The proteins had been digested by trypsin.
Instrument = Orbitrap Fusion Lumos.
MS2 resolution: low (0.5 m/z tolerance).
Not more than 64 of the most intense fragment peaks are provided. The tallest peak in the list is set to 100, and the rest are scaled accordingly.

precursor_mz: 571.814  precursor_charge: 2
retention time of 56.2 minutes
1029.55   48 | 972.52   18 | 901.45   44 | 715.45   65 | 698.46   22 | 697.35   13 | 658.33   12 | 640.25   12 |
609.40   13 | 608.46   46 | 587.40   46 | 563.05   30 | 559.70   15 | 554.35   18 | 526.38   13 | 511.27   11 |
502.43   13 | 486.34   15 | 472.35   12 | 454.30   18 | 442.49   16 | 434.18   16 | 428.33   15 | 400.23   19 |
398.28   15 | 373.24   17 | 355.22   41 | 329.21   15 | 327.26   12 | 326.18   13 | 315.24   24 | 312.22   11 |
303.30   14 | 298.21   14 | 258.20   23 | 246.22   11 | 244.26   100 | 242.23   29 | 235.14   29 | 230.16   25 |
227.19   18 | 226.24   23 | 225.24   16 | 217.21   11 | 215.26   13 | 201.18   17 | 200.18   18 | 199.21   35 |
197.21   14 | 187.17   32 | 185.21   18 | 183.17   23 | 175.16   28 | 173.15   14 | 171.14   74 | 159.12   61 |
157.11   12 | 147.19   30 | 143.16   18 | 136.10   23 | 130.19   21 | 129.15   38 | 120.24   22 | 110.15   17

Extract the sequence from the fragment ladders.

Since the precursor at m/z 571.814 has charge 2+, its neutral mass is 1141.613 Da.

y ions read from the C-terminal end; the starting point is water plus a proton (19.018):
y1 147.19: +128.17 = K/Q
y2 244.26: +97.07 = P
y3 373.24: +128.98 = E
y4 486.34: +113.10 = L/I
y5 587.40: +101.06 = T
y6 715.45: +128.05 = K/Q
y7 901.45: +186.00 = W
y8 972.52: +71.07 = A
y9 1029.55: +57.03 = G
From the final y ion to the whole peptide (MH+): 113.07 = L/I

Starting from a proton (1.007), the b series reads from the N-terminus:
b2 171.14: +170.13 = perhaps A + V, or G + L/I (order unknown)
b3 242.23: +71.09 = A
b4 428.33: +186.10 = W

The matched sequence, LGAWQTLEPK, has a theoretical mass of 1141.613 Da. The mass differences alone cannot distinguish L from I or K from Q.

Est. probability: 99%
What each peak is:
129.15	y1-H2O
143.16	a2
147.19	y1
159.12	immonium W
171.14	b2
226.24	y2-H2O
242.23	b3
244.26	y2
355.22	y3-H2O
373.24	y3
400.23	a4
428.33	b4
486.34	y4
563.05	parent-H2O++
587.40	y5
698.46	y6-NH3
715.45	y6
901.45	y7
972.52	y8
1029.55	y9